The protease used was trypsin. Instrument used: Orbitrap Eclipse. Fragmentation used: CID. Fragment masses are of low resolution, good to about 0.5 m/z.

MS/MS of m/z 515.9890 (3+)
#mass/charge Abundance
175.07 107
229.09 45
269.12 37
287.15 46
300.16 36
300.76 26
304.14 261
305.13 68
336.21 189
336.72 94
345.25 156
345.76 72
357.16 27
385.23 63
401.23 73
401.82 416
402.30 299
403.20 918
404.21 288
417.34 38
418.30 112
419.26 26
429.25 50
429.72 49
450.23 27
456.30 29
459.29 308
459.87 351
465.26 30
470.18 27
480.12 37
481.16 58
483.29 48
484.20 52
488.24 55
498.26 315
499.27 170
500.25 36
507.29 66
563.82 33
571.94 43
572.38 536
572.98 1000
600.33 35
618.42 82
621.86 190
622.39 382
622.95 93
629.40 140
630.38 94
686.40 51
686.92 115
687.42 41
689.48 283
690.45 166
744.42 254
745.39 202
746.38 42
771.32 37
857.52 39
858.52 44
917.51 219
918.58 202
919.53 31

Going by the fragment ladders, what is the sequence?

The precursor sits at m/z 515.9890 with charge 3+, so the neutral mass is 1544.945 Da.

The y ions, taken from the C-terminus, build up from water plus a proton (19.018):
y1 175.07: +156.05 = R
y2 304.14: +129.07 = E
y3 403.20: +99.06 = V
y5 629.40: +226.20 = a mass that would fit E + P, or L/I + L/I
y6 744.42: +115.02 = D
y7 857.52: +113.10 = L/I
Step from the final y ion to the whole peptide (MH+): 688.43 = an unread stretch

From the N-terminus, the b series, with one proton (1.007) as its origin:
b1 418.30: +417.29 = L/I with the terminal +304.21
b3 618.42: +200.12 = a mass that would fit A + E, or L/I + S, or T + V
b4 689.48: +71.06 = A
b6 917.51: +228.03 = a mass that would fit D + L/I, or E + V, or M + P, or N + N

The steps fix [TMTpro]-L<gap 200.12>ALD<gap 226.20>VER, where a mass stands for residues that they leave open. Read L as L or I.

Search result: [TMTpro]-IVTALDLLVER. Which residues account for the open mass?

The gap of 200.12 is VT, calculated 200.116.
The gap of 226.20 is LL, calculated 226.168.
Peptide mass: 1544.946 Da (calculated).

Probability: 99%
Marked peaks:
mz,ion
175.07,y1
287.15,y2-NH3
304.14,y2
345.25,b4²⁺
385.23,y3-H2O
401.82,b5²⁺
403.20,y3
404.21,y3+i
418.30,b1
419.26,b1+i
429.25,y7²⁺
459.29,b6²⁺
498.26,y4-H2O
572.38,b8²⁺
618.42,b3
622.39,b9²⁺
629.40,y5
686.92,b10²⁺
689.48,b4
690.45,b4+i
744.42,y6
857.52,y7
917.51,b6